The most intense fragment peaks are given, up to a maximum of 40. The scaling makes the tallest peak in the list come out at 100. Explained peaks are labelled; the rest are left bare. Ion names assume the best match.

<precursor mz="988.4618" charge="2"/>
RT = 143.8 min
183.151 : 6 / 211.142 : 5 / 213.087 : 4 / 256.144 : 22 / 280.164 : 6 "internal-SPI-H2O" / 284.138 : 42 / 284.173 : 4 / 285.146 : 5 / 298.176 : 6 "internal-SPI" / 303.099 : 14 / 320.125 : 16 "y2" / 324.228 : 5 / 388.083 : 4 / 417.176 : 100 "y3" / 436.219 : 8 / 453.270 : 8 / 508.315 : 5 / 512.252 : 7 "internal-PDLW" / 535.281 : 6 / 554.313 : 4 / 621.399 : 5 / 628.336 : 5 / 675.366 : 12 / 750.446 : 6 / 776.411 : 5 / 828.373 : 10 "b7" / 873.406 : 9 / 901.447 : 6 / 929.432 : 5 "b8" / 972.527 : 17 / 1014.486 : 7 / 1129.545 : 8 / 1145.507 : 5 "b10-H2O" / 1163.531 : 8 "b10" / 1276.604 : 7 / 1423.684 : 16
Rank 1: MGQPDLWTFSPISVPWD, 0.90
PTMs: none; Formula: C93H130N20O26S; Matched intensity: 40%; Bond coverage: 5 of 16; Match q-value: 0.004; From protein: Phospholipase B-like (Plbd2, G3I6T1); Residues: 569-585; Cleavage: one end was not made by the enzyme

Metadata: Biological source: Cricetulus griseus. Sample details: strain: CHO-K1 (monoclonal antibody producing); material: cells; medium: SFM-II; treatment: 37 °C (no shift). The peptides result from digestion with trypsin. How were the spectra acquired? On Orbitrap Eclipse, using HCD.